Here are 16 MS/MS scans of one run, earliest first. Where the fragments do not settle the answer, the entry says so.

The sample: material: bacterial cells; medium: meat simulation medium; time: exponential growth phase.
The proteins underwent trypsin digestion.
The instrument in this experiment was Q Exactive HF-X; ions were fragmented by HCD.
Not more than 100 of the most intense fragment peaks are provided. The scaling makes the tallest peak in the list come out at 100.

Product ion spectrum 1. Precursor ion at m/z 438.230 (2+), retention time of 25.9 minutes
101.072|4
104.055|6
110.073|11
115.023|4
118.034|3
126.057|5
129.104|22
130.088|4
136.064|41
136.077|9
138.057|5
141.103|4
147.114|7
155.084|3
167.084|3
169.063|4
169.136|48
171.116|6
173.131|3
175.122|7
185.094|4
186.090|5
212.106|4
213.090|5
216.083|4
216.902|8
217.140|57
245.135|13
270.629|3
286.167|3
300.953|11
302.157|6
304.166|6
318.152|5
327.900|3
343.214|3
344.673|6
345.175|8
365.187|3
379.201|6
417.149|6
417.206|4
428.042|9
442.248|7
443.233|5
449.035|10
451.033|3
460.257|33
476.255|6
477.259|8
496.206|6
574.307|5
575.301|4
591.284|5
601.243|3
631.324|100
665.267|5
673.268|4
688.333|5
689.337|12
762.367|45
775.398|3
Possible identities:
1. IMGNPSTR [75%]
Precursor neutral mass: 874.445 Da
Labelled peaks:
104.06 imm(M)
167.08 PS-H2O internal
175.12 y1
185.09 PS internal
212.11 NP internal
217.14 a2
245.14 b2
302.16 b3
442.25 y4-H2O
443.23 y4-NH3
460.26 y4
574.31 y5
631.32 y6
762.37 y7

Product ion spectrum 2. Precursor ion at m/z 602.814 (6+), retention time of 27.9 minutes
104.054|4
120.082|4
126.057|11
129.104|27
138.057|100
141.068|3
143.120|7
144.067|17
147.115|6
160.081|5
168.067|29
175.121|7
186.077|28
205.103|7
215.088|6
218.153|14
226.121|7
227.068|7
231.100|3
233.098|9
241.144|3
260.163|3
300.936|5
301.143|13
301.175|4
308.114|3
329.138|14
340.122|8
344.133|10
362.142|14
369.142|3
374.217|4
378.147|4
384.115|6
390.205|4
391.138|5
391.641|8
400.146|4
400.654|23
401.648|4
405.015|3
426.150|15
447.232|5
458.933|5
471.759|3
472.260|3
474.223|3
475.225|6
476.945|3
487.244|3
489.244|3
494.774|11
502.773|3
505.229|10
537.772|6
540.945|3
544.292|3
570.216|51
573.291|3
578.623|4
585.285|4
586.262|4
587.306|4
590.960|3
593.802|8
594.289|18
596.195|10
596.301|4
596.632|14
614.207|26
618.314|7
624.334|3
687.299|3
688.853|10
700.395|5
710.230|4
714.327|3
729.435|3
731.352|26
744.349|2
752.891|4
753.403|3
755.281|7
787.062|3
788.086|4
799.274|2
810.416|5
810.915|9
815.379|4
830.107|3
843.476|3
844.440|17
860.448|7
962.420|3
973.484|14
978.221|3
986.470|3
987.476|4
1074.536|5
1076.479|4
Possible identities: no reliable match
Precursor neutral mass: 3610.840 Da

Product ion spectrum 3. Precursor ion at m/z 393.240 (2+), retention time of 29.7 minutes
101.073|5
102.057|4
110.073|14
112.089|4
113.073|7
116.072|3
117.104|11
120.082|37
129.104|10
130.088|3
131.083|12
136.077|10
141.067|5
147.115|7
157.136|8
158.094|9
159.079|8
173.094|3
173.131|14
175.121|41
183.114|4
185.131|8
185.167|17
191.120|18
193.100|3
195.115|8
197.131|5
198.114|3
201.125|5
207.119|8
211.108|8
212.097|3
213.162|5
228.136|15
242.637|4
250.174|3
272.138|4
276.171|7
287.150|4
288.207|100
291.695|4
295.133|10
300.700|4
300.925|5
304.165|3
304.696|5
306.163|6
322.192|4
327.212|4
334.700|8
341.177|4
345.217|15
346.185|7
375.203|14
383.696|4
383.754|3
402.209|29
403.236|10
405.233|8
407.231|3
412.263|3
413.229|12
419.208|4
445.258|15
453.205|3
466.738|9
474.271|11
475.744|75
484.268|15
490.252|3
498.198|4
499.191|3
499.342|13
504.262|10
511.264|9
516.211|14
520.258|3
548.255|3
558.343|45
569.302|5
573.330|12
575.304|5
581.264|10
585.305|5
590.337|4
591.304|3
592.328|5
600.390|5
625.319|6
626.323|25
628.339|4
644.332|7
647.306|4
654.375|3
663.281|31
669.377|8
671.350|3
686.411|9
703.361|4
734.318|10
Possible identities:
1. VQLVNGR [45%]
Precursor neutral mass: 784.465 Da
Labelled peaks:
101.07 imm(Q)
112.09 imm(R-NH3)
158.09 y1-NH3
175.12 y1
211.11 b2-NH3
228.14 b2
346.19 y3
445.26 y4
558.34 y5
669.38 y6-NH3
Likely also present: ARFEAQVAER [z=3] - y2 304.17, y3 375.20, y4 474.27, b4 504.26, b5 575.30, b6 703.36

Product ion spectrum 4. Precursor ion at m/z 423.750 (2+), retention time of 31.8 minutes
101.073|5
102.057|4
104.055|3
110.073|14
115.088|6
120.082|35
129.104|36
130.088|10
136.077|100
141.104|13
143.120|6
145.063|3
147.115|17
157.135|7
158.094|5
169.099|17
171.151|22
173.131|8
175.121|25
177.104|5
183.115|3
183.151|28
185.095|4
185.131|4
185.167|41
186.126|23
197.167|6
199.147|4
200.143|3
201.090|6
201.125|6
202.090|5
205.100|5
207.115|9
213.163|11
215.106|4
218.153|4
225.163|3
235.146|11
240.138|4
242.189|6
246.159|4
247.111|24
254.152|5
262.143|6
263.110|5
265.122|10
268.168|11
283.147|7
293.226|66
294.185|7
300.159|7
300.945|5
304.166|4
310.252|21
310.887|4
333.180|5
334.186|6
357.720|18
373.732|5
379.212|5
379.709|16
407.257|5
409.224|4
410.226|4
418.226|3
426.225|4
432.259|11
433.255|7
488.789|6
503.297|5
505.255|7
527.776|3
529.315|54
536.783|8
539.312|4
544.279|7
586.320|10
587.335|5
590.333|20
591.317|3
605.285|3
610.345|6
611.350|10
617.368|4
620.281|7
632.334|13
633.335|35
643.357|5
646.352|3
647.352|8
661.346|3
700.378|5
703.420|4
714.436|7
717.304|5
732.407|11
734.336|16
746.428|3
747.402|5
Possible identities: no confident match
Precursor neutral mass: 845.485 Da

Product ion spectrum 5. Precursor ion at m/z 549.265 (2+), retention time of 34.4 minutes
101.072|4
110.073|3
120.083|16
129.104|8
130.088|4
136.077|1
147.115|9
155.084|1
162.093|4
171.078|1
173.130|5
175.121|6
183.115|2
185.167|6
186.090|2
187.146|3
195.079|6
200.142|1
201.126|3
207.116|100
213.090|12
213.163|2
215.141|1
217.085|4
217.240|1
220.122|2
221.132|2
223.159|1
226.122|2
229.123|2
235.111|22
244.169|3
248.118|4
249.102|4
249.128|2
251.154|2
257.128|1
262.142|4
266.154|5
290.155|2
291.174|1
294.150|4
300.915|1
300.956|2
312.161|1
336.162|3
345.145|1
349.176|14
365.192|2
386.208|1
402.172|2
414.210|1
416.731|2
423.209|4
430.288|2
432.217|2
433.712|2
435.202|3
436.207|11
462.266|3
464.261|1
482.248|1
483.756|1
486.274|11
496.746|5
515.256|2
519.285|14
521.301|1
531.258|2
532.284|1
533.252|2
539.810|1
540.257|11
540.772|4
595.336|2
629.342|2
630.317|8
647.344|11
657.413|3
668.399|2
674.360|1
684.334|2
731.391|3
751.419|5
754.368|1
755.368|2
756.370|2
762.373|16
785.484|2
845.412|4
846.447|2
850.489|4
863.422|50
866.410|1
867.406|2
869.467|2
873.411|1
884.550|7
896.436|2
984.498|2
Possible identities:
1. SFTDQGLSDK [98%]
Chemical formula: C46H72N12O19
Intensity explained: 63%
Precursor neutral mass: 1096.515 Da
Order taken from the database: S1-F2
Labelled peaks:
101.07 imm(Q)
120.08 imm(F)
129.10 y1-H2O
130.09 y1-NH3
147.12 y1
173.13 LS-CO internal
183.12 LS-H2O internal
186.09 QG internal
201.13 LS internal
207.12 a2
217.09 TD internal
221.13 FT-CO internal
235.11 b2
249.13 FT internal
262.14 y2
336.16 b3
345.15 TDQ internal
349.18 y3
386.21 QGLS internal
423.21 y8-H2O^2
432.22 y8^2
462.27 y4
496.75 y9-H2O^2
519.29 y5
540.26 precursor-H2O^2
630.32 y6-NH3
647.34 y6
762.37 y7
845.41 y8-H2O
863.42 y8

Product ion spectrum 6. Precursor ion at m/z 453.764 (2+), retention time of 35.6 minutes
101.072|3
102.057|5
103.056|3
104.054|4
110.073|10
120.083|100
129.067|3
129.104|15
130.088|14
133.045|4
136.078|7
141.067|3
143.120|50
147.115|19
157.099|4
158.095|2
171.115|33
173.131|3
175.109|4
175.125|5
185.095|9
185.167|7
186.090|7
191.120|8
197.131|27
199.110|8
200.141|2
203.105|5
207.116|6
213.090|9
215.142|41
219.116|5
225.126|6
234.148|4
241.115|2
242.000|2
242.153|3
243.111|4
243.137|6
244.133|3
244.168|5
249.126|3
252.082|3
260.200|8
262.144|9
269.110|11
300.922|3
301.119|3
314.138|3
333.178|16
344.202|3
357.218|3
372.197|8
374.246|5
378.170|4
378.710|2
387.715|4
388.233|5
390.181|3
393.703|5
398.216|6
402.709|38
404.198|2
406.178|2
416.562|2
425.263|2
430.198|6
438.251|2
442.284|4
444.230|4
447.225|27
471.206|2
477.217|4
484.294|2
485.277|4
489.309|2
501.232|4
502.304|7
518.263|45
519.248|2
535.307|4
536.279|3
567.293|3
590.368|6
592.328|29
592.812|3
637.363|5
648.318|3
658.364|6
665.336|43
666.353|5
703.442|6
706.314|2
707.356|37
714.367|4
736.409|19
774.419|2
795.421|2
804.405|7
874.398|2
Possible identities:
1. GLAYQNIK [90%]
Chemical formula: C41H67N11O12
Intensity explained: 22%
Precursor neutral mass: 905.513 Da
Order taken from the database: G1-L2
Labelled peaks:
101.07 imm(Q)
129.10 y1-H2O
130.09 y1-NH3
136.08 imm(Y)
143.12 a2
147.12 y1
171.12 b2
242.15 b3
260.20 y2
357.22 y3-NH3
374.25 y3
406.18 YQN internal
477.22 AYQN internal
484.29 y4-H2O
485.28 y4-NH3
502.30 y4
736.41 y6
Likely also present: TPDGFNVR [z=2] - b2 199.11, b3 314.14, y3 388.23, y4 535.31, y5 592.33, y6 707.36, y7 804.41

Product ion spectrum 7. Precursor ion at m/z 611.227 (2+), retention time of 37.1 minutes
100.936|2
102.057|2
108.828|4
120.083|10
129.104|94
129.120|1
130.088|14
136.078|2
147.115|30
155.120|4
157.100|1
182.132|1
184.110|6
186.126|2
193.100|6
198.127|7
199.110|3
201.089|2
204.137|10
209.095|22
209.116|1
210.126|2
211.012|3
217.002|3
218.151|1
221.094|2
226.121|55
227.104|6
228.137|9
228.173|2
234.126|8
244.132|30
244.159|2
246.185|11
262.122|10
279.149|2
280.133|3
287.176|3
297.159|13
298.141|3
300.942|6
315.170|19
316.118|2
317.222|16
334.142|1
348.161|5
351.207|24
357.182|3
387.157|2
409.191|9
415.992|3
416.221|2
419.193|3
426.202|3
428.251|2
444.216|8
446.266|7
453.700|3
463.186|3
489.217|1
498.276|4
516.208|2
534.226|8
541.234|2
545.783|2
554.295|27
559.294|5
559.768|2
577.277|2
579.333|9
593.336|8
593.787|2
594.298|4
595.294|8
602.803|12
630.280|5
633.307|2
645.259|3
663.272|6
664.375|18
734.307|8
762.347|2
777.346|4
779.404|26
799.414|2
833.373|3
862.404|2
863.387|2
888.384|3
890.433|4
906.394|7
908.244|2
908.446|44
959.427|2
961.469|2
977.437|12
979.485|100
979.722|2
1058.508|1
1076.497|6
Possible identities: unassigned
Precursor neutral mass: 1220.439 Da

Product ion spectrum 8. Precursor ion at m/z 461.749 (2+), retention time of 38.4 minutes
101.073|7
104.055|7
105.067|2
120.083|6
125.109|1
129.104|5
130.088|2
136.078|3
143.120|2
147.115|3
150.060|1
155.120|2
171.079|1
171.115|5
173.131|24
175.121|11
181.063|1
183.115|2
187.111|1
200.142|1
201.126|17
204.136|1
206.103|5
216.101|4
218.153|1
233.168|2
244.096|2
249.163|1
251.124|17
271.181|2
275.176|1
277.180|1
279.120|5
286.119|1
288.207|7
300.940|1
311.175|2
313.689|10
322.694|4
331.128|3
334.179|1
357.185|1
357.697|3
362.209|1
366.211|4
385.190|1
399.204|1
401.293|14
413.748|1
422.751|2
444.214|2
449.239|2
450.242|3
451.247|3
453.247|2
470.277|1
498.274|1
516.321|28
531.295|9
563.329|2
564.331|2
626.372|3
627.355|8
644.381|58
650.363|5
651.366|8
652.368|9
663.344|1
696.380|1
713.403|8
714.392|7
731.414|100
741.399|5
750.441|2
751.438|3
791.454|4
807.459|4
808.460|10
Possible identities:
1. MFQLIDR [55%]
Precursor neutral mass: 921.483 Da
Labelled peaks:
101.07 imm(Q)
104.06 imm(M)
120.08 imm(F)
175.12 y1
251.12 a2
279.12 b2
313.69 y5-H2O^2
322.69 y5^2
516.32 y4
626.37 y5-H2O
627.36 y5-NH3
644.38 y5
791.45 y6

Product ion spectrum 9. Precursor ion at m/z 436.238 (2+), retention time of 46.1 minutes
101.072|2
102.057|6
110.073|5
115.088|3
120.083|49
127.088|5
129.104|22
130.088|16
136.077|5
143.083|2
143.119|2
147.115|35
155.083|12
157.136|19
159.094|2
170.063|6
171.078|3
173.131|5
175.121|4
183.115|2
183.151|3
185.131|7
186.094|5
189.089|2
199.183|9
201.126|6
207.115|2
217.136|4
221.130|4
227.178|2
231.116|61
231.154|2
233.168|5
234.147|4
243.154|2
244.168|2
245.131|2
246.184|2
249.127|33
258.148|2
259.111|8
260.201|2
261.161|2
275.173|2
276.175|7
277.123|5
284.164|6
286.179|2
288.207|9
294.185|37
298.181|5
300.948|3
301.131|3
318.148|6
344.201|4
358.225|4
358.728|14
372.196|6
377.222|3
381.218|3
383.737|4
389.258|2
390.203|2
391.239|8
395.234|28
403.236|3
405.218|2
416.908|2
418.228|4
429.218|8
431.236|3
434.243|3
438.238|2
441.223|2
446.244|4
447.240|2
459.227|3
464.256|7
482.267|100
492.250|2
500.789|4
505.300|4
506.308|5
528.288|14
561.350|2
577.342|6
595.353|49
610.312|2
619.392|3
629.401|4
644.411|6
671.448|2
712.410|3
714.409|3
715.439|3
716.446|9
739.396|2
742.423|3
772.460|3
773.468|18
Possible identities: unidentified
Precursor neutral mass: 870.461 Da

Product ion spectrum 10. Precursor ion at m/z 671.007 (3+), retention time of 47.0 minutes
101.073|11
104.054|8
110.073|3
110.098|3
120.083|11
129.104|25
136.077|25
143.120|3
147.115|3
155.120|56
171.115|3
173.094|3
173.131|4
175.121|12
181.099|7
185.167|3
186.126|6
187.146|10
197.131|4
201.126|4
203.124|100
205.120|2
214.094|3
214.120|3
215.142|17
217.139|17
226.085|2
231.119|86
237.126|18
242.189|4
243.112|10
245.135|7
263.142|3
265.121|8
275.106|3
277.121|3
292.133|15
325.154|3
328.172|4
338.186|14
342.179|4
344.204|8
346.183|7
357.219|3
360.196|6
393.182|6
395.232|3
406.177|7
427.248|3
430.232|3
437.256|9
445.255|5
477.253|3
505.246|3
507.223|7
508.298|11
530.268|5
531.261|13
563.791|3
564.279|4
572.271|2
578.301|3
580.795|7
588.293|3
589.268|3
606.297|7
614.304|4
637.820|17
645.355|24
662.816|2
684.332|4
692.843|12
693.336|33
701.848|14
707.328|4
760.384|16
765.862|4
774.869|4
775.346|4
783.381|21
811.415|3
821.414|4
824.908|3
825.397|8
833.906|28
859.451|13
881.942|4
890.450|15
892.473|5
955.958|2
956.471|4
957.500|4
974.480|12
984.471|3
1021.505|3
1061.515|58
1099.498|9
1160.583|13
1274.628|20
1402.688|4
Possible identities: no confident match
Precursor neutral mass: 2009.999 Da

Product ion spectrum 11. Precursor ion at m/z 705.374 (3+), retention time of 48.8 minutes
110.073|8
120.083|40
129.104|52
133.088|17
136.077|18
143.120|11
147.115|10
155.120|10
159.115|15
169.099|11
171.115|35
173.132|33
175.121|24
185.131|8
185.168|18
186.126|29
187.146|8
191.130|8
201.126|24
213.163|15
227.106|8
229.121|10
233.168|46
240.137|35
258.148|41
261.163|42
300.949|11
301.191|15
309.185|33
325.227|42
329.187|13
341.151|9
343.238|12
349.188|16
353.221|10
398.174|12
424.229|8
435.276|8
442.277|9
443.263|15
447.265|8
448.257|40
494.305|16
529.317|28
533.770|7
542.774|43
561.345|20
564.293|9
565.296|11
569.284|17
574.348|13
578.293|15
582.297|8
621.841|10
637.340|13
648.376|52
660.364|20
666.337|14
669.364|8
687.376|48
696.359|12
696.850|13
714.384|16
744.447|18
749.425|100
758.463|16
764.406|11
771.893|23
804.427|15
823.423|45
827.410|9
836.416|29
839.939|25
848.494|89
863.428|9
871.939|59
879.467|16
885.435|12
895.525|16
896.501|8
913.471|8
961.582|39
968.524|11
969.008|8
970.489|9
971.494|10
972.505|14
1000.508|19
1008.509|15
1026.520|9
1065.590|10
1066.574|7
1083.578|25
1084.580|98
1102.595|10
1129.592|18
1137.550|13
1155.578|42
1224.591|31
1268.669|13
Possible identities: unknown
Precursor neutral mass: 2113.100 Da

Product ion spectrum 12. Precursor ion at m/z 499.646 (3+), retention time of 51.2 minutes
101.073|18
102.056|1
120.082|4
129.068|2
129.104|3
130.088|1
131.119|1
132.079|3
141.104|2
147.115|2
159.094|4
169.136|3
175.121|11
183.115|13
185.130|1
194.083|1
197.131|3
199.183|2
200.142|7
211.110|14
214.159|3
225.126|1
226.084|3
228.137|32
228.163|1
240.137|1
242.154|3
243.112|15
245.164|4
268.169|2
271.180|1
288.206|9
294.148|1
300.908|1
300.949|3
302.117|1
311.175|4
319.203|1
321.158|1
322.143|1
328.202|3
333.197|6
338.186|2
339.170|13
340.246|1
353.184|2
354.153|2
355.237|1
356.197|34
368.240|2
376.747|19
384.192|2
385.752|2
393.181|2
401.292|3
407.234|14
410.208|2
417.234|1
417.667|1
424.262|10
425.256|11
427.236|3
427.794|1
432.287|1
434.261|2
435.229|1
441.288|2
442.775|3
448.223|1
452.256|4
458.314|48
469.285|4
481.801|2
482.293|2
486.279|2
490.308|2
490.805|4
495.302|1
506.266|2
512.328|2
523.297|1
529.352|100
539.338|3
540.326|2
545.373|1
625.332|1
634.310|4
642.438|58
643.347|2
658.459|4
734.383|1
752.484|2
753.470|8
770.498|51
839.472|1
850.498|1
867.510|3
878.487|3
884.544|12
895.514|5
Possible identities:
1. KNGIETPVLILTAK [50%]
Precursor neutral mass: 1495.916 Da
Labelled peaks:
102.06 imm(E)
129.10 y1-H2O
130.09 y1-NH3
147.12 y1
200.14 y2-H2O
319.20 y3
427.79 y8^2
432.29 y4
545.37 y5
625.33 b6-H2O
643.35 b6
658.46 y6
839.47 b8
Likely also present: LNQLAGLLR [z=2] - y1 175.12, b2 228.14, y2 288.21, b3 356.20, y3 401.29, y4 458.31, b4 469.29, y5 529.35, y6 642.44, y7 770.50, y8 884.54

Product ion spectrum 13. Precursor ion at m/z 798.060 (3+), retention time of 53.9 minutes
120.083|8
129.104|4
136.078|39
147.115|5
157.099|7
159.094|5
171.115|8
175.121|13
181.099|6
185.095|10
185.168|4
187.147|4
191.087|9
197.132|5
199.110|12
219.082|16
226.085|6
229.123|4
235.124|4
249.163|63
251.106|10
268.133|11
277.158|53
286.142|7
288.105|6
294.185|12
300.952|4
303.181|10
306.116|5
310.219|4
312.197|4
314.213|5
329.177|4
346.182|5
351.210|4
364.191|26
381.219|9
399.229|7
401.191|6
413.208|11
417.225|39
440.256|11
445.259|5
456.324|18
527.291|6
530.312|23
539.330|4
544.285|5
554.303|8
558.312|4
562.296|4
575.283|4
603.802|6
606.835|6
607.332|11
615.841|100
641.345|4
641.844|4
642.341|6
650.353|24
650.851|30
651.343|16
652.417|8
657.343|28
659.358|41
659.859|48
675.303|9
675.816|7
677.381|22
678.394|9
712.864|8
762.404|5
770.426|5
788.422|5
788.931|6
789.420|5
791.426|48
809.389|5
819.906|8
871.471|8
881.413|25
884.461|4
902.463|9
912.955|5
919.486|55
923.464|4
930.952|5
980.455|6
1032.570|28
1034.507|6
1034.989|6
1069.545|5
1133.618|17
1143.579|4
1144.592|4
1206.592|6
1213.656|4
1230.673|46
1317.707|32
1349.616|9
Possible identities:
1. M(+15.99)ASILVPSLDPHESDETPYFK [65%]
Precursor neutral mass: 2391.158 Da
Labelled peaks:
120.08 imm(F)
129.10 y1-H2O
136.08 imm(Y)
147.12 y1
191.09 a2
219.08 b2
277.16 y2-NH3
288.11 b3-H2O
294.19 y2
306.12 b3
401.19 b4-H2O
554.30 y4
675.30 y11^2
881.41 y15^2
930.95 y16^2
1349.62 y11
Likely also present: LYSPTLQNFINQR [z=2] - y1 175.12, y2 303.18, b3 364.19, y3 417.23, y4 530.31, b5 562.30, y5 677.38, y6 791.43, y7 919.49, y8 1032.57, y9 1133.62, y10 1230.67, y11 1317.71

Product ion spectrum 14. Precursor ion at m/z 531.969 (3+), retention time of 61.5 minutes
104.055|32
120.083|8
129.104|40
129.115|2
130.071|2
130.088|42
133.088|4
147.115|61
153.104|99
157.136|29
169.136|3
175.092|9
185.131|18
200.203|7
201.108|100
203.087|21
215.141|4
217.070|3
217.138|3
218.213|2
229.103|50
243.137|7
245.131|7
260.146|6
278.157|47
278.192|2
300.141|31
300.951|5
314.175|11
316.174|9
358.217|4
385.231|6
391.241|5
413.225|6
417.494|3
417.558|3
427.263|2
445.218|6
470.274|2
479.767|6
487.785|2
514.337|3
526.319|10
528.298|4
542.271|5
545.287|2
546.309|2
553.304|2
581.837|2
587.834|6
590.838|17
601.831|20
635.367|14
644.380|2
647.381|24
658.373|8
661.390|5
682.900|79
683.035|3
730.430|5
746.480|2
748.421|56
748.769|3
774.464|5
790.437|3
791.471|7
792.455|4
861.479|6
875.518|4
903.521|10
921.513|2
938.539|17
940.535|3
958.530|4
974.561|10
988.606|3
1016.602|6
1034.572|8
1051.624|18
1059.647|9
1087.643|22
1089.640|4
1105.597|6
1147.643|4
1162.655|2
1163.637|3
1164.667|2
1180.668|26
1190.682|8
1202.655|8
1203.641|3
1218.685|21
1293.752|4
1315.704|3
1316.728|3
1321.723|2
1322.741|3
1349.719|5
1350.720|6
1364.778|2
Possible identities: unidentified
Precursor neutral mass: 1592.885 Da

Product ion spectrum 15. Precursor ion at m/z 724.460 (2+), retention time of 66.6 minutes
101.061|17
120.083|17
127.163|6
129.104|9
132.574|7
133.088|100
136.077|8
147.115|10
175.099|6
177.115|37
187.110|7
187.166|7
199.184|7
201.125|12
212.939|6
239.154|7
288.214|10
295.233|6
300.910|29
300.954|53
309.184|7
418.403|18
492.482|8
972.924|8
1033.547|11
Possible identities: unknown
Precursor neutral mass: 1446.905 Da

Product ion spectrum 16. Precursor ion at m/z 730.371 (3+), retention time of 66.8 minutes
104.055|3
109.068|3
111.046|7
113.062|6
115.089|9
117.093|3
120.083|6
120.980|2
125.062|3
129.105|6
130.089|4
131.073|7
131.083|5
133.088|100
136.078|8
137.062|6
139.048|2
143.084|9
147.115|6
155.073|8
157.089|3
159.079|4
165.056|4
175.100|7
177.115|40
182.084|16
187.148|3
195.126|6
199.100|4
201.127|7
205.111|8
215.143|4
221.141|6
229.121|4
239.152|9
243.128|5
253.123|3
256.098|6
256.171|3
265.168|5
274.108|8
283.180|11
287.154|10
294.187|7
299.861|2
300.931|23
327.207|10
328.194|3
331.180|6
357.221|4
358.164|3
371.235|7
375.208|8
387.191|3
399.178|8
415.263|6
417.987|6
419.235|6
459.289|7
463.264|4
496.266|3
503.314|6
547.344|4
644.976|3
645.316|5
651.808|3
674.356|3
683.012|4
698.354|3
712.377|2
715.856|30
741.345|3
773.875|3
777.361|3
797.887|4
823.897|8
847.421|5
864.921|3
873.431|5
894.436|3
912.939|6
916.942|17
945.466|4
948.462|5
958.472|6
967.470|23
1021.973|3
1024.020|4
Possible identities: no peptide assigned
Precursor neutral mass: 2188.091 Da